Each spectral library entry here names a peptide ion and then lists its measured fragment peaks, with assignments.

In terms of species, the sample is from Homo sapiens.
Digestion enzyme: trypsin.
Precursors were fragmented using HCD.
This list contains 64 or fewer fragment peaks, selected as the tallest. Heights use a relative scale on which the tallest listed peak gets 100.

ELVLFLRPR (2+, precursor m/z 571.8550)
101.07, 8
102.06, 10 a1
110.07, 23
112.09, 7 R-NH3 immonium
115.09, 9
120.08, 23 F immonium
129.10, 40
130.09, 19
136.08, 12
141.10, 5
143.08, 5
143.12, 26
147.11, 23
157.13, 5
167.09, 32
171.11, 11
175.12, 27 y1
185.13, 6
185.16, 16 int. LV-CO
186.12, 9
197.13, 18
199.18, 10
200.14, 13
204.13, 18
212.10, 7
213.16, 10 int. LV
215.14, 100 a2
225.12, 16 b2-H2O
227.10, 5
227.18, 8
233.17, 7
242.15, 6
243.13, 80 b2
255.15, 10 y2-NH3
260.20, 5
272.17, 24 y2
317.22, 5
324.19, 7 b3-H2O
342.20, 19 b3
411.25, 8 y3-NH3
419.23, 6
429.09, 5
524.33, 17 y4-NH3
532.30, 5
541.36, 8 y4
549.30, 5
612.28, 17
633.36, 6
645.41, 6
646.40, 8
662.35, 6
671.40, 35 y5-NH3
688.43, 26 y5
716.38, 5
741.48, 6
744.48, 6
759.49, 11
784.48, 31 y6-NH3
801.51, 29 y6
858.56, 5
869.42, 5
883.55, 17 y7-NH3
900.58, 15 y7
986.61, 6
Estimated probability: 0.99

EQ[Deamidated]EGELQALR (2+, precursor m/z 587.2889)
120.08, 2
129.07, 8
129.10, 3
130.05, 12
141.07, 2
158.09, 7 y1-NH3
167.08, 9
169.06, 8 int. EG-H2O
170.04, 8
175.12, 39 y1
187.07, 35 int. EG
195.08, 23
197.13, 3
213.09, 23
213.99, 2
223.07, 6
225.12, 2
231.10, 19 a2
240.10, 2
241.08, 65 b2-H2O
242.15, 6 int. LQ
244.17, 2
254.15, 2
255.02, 2
259.09, 11 b2
271.18, 5 y2-NH3
284.01, 5
288.20, 23 y2
298.10, 27 int. Q[Deamidated]EG-H2O
300.15, 3 int. GEL
300.69, 2 y5++
313.19, 5 int. LQA
316.11, 14 int. Q[Deamidated]EG
324.20, 2
341.22, 7
342.13, 3
342.22, 3 y3-NH3
352.11, 7
359.24, 68 y3
363.13, 2
365.18, 7
370.12, 10 b3-H2O
391.12, 3
409.14, 7
411.19, 5
427.14, 10 b4-H2O
469.29, 11 y4-H2O
470.27, 21 y4-NH3
487.30, 75 y4
538.18, 5
556.19, 8 b5-H2O
565.34, 6
583.35, 3 y5-NH3
600.38, 100 y5
610.28, 3
687.28, 2 b6
711.41, 3 y6-H2O
729.42, 17 y6
768.43, 6 y7-H2O
786.44, 65 y7
868.36, 2 b8-H2O
897.48, 7 y8-H2O
898.48, 7 y8-H2O isotope
915.49, 33 y8
Estimated probability: 0.99